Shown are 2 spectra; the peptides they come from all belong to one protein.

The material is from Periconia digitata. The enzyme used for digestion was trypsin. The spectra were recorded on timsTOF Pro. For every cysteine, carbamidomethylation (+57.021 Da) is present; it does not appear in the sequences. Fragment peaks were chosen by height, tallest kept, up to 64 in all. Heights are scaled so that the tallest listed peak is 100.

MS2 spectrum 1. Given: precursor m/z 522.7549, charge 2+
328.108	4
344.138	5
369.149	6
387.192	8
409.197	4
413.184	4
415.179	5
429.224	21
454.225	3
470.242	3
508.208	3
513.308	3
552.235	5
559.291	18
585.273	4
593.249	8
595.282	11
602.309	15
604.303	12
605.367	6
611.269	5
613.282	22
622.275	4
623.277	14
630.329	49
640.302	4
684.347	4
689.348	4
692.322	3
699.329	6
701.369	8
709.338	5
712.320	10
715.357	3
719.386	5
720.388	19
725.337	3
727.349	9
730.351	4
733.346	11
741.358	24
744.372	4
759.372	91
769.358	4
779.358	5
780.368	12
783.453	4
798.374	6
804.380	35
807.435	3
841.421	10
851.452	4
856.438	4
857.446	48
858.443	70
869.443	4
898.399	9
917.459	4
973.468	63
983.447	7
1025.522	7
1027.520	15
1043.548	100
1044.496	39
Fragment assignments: 559.29 is y4, 630.33 is y5, 759.37 is y6, 858.44 is y7, 973.47 is y8, 415.18 is b4, 623.28 is b6, 898.40 is b8, 741.36 is y6-H2O, 841.42 is y7-NH3, 595.28 is a6, 1044.50 is prec
Assignment: ADVEAHFQK [firm]

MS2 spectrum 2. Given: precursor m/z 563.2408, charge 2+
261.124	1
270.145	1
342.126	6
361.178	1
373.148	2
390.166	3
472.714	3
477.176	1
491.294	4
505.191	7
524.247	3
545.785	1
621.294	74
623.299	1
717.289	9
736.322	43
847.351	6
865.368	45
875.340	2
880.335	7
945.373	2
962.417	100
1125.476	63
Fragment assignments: 361.18 is y3, 524.25 is y4, 621.29 is y5, 736.32 is y6, 865.37 is y7, 962.42 is y8, 261.12 is b2, 390.17 is b3, 505.19 is b4, 880.34 is b7, 847.35 is y7-H2O, 472.71 is y8-H2O(2+), 1125.48 is prec, 342.13 is PED internal
Assignment: YPEDPYDAR [firm]

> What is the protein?
RRM domain-containing protein (PDIGIT_LOCUS13153, A0A9W4URW9).

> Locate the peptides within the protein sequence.
ADVEAHFQK (48-56), YPEDPYDAR (308-316).

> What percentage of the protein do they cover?
5% of the sequence (18 out of 367 residues).